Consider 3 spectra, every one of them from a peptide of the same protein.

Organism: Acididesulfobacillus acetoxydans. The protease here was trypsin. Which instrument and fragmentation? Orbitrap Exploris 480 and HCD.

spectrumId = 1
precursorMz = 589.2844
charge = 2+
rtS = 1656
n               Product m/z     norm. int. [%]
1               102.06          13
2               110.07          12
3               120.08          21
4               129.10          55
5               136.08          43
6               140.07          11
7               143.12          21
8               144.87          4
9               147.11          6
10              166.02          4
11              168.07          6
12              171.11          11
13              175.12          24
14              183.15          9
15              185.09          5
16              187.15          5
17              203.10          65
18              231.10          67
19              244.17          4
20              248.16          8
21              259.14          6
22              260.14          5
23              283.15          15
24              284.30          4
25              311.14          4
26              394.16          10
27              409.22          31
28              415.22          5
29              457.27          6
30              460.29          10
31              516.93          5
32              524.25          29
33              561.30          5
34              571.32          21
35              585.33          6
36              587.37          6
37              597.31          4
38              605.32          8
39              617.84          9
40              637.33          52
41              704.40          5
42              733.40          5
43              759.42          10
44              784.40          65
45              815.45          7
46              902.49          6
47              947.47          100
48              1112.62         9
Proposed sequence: TEYFLDYAR
Certainty: 99%
Fragment annotation: 947.47 is y7; 231.10 is b2; 784.40 is y6; 203.10 is a2; 637.33 is y5; 136.08 is immonium Y; 409.22 is y3; 524.25 is y4; 175.12 is y1; 120.08 is immonium F; 283.15 is internal YF-28; 102.06 is immonium E; 394.16 is b3; 311.14 is internal YF

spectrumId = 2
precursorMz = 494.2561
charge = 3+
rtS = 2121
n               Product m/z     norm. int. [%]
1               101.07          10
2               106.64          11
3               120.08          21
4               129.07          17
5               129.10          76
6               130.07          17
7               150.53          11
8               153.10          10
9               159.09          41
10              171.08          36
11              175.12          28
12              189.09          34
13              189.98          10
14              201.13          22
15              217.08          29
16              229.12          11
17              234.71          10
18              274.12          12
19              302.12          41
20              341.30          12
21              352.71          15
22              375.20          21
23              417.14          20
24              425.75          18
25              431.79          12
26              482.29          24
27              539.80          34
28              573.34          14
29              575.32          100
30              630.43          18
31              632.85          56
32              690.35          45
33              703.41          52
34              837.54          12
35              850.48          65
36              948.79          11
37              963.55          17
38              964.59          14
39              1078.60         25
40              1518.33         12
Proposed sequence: TDWDIFKSLAER
Certainty: 99%
Fragment annotation: 575.32 is y5; 850.48 is y7; 632.85 is y10^2+; 703.41 is y6; 690.35 is y11^2+; 159.09 is immonium W; 302.12 is internal DW; 539.80 is y9^2+; 189.09 is a2; 217.08 is b2; 175.12 is y1; 1078.60 is y9; 482.29 is y8^2+; 201.13 is internal SL; 375.20 is y3; 120.08 is immonium F; 417.14 is internal DWD; 425.75 is y7^2+; 274.12 is internal DW-28; 229.12 is internal DI

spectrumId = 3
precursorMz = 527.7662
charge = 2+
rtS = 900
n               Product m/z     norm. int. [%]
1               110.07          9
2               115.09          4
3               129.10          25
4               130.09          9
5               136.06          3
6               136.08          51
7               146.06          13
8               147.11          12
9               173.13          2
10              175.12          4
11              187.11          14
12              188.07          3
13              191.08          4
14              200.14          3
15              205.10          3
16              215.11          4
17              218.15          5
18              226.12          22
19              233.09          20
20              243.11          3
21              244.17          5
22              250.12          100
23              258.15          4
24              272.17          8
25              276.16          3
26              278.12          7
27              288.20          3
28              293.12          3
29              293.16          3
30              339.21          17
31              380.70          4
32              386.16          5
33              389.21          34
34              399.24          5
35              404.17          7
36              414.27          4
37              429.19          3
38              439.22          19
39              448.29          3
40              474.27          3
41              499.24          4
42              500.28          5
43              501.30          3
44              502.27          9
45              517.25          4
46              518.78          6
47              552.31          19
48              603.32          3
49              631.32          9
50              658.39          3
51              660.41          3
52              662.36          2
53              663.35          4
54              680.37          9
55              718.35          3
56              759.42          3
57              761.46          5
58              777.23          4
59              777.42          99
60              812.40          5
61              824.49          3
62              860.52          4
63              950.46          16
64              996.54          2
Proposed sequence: NYPQIYEK
Certainty: 99%
Fragment annotation: 250.12 is a2; 777.42 is y6; 136.08 is immonium Y; 389.21 is y6^2+; 129.10 is y1-18; 226.12 is internal PQ; 552.31 is y4; 439.22 is y3; 339.21 is internal PQI; 147.11 is y1; 130.09 is y1-17; 631.32 is internal PQIYE; 680.37 is y5; 278.12 is b2; 380.70 is y6-17^2+; 663.35 is y5-17; 258.15 is y2-18; 276.16 is y2; 759.42 is y6-18; 293.12 is internal YE; 662.36 is y5-18

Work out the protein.
nitrate reductase (quinone) (DEACI_1355, A0A8S0WF62).

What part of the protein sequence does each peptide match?
TEYFLDYAR (327-335), TDWDIFKSLAER (811-822), NYPQIYEK (883-890).

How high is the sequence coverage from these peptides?
The peptides include 29 of the 1228 residues of the protein (2%).